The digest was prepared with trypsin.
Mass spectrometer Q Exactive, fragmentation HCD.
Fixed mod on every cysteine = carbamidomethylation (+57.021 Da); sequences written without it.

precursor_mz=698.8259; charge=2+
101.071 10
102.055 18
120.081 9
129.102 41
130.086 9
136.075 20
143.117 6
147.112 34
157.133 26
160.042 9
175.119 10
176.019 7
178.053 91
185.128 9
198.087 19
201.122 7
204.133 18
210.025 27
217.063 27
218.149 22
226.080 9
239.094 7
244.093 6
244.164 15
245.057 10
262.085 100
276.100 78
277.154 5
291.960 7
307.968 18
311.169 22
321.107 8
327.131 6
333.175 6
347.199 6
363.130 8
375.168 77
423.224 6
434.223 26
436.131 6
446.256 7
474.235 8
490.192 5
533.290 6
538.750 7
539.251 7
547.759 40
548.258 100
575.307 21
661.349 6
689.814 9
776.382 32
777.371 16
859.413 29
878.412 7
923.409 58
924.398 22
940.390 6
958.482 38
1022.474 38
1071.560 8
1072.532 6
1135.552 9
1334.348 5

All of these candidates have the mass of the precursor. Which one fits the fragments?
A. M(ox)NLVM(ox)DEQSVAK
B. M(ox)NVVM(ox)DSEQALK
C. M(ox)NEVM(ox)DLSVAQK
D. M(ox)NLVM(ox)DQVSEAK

The answer is M(ox)NLVM(ox)DQVSEAK, option D.

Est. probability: 0.99
Peak labels: 147.112 (y1), 218.149 (y2), 434.223 (y4), 533.290 (y5), 661.349 (y6), 776.382 (y7), 923.409 (y8), 1022.474 (y9), 1135.552 (y10), 262.085 (b2), 375.168 (b3), 474.235 (b4), 129.102 (y1-H2O), 130.086 (y1-NH3), 201.122 (y2-NH3), 859.413 (y8-CH4SO), 958.482 (y9-CH4SO), 1071.560 (y10-CH4SO), 198.087 (b2-CH4SO), 245.057 (b2-NH3), 311.169 (b3-CH4SO), 689.814 (p-H2O(2+)), 490.192 (internal-VM(ox)DQ), 101.071 (Imm-Q), 102.055 (Imm-E)